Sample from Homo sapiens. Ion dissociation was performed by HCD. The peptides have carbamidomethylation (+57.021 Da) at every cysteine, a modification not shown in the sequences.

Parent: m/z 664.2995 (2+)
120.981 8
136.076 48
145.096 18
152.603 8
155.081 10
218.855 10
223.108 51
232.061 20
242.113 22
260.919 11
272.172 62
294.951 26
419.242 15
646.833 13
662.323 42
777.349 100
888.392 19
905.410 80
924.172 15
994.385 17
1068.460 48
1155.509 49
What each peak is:
ion	m/z
immonium Y	136.076
a2	145.096
b2-H2O	155.081
b3-H2O	242.113
y2	272.172
y3	419.242
y5	662.323
y6	777.349
y7-NH3	888.392
y7	905.410
y8	1068.460
y9	1155.509
Possible identities:
- ATSYQDENFPR (99%)
Chemical formula: C57H82N16O21
Mass error: +0.3 ppm
Cleavages seen: 7 of 10
Source protein: Cytochrome P450 27C1 (CYP27C1, Q4G0S4)